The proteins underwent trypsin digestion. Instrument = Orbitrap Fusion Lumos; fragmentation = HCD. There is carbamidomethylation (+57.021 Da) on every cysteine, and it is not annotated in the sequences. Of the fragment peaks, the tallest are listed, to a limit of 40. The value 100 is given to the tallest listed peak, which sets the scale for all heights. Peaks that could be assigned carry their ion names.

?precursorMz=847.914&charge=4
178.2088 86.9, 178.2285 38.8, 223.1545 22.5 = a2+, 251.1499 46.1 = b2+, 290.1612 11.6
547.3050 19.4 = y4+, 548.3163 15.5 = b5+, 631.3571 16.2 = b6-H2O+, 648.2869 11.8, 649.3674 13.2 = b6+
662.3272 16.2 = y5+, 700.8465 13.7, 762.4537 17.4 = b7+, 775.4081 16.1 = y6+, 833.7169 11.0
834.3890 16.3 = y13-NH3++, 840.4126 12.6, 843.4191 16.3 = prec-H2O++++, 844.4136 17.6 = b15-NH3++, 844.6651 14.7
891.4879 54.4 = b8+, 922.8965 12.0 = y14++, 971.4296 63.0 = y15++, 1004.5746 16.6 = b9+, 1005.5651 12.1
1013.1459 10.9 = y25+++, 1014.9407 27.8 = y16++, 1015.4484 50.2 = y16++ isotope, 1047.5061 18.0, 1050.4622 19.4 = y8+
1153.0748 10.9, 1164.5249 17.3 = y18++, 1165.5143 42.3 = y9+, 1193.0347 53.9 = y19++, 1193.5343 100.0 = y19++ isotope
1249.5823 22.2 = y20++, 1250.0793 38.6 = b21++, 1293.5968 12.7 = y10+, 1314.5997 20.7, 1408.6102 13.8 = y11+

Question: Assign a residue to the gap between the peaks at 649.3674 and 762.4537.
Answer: The residue mass of leucine or isoleucine (L/I) is 113.0841, which matches the gap of 113.0863.

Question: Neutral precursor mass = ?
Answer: 3387.627 Da [(m/z − 1.00728) × 4].

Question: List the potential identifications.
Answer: {"HLTPVTLELGGK[GG]SPCYIDKDCDLDIVCR": "99%"}

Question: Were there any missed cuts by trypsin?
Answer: Count: 1. Location: after K19.

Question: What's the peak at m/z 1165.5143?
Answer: What appears at m/z 1165.5143 is y9+, namely the last 9 residues (DCDLDIVCR), charge 1+.

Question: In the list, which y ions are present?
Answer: y4, y5, y6, y8, y9, y10, y11, y14, y15, y16, y18, y19, y20 and y25.

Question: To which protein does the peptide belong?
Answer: Aldehyde dehydrogenase family 3 member A2 (ALDH3A2, P51648), residues 200 to 227.